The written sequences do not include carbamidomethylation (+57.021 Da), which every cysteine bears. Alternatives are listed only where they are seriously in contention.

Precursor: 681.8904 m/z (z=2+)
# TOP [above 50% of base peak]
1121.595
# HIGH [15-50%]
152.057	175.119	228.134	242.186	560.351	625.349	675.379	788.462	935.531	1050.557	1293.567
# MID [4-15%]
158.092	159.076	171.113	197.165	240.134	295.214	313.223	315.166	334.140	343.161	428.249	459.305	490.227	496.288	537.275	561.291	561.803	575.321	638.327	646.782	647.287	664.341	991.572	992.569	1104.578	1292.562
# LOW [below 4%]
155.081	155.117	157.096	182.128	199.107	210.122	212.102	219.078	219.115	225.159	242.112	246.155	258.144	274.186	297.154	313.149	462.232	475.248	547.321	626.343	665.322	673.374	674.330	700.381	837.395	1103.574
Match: LKADFIDTGKVR
Est. probability: 0.99
Precursor error: -0.3 ppm
Explained intensity: 66%
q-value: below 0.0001
Source protein: Thiol:disulfide interchange protein, DsbA family (SPO3446, Q5LMW6)
Stretches of unproven order: G9-K10
Peak identities: 158.092 is y(1)-NH3 | 159.076 is internal TG | 175.119 is y(1) | 225.159 is b(2)-NH3 | 242.186 is b(2) | 274.186 is y(2) | 295.214 is b(3)-H2O | 313.223 is b(3) | 315.166 is internal KAD | 334.140 is internal ADF | 428.249 is b(4) | 459.305 is y(4) | 462.232 is internal KADF | 547.321 is a(5) | 560.351 is y(5) | 575.321 is b(5) | 625.349 is y(11)(2+) | 673.374 is prec-NH3(2+) | 675.379 is y(6) | 788.462 is y(7) | 935.531 is y(8) | 1050.557 is y(9) | 1104.578 is y(10)-NH3 | 1121.595 is y(10)
Probable co-eluting peptide: VASATAM[Oxidation]VPNDEYHSQFR (3+, m/z 680.31): 171.113 is b(2) | 258.144 is b(3) | 537.275 is y(4) | 837.395 is y(6) | 1292.562 is y(10)

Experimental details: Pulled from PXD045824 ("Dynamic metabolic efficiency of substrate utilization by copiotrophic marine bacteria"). The study's record names Alteromonas macleodii and Ruegeria pomeroyi DSS-3. Sample conditions: strain: DSS-3; material: cells; medium: glucose + acetate. Cleavage enzyme: trypsin. Spectrometer: Orbitrap Fusion.